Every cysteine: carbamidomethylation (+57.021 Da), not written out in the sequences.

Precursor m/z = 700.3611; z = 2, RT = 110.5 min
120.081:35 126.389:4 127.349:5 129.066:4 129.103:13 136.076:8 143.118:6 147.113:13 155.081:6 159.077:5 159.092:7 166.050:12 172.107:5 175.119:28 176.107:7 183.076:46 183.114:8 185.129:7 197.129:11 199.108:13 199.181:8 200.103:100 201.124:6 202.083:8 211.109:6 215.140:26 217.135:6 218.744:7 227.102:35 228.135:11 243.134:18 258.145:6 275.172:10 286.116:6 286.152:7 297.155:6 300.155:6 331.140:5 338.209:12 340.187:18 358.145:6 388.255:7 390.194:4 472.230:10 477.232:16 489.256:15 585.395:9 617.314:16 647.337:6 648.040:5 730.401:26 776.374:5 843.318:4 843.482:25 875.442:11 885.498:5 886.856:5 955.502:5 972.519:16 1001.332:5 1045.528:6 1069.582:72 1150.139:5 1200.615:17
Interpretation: AQMPEILQWQR
Assignment confidence: 99%
Molecular formula: C62H98N18O17S
Precursor error: -0.1 ppm
Intensity explained: 55%
Cleavages seen: 8 of 10
From protein: YicC family protein (PMI3150, B4F0W2)
Protein positions: 172-182
Protein's organism: Proteus mirabilis
Fragment assignments:
- 175.119: y1 +R
- 489.256: y3 +WQ
- 617.314: y4 +Q
- 730.401: y5 +L
- 843.482: y6 +I
- 972.519: y7 +E
- 1069.582: y8 +P
- 1200.615: y9 +M
- 200.103: b2 +AQ
- 331.140: b3 +M
- 286.152: y2-NH3
- 472.230: y3-NH3
- 955.502: y7-NH3
- 183.076: b2-NH3
- 172.107: a2
- 199.108: internal PE-CO
- 227.102: internal PE
- 340.187: internal PEI
- 358.145: internal MPE
- 159.092: immonium W
Further peaks fit a co-eluting peptide: EILAVVEAVSNEK, 2+, precursor 700.89. Ions: y1 147.113, b2 243.134, y4 477.232, y6 647.337, y7 776.374, y8 875.442

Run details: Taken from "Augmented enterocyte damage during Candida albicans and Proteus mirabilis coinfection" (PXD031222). Species listed for the study: Candida albicans and Proteus mirabilis HI4320. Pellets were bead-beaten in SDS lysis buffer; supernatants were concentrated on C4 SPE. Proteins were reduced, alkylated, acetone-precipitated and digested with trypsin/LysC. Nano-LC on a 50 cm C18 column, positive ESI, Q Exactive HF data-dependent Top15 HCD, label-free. The sample: strain: HI4320; medium: KBM cell culture medium; treatment: none (unconditioned medium); time: 5 h. The peptides result from digestion with trypsin. Recorded on Q Exactive HF.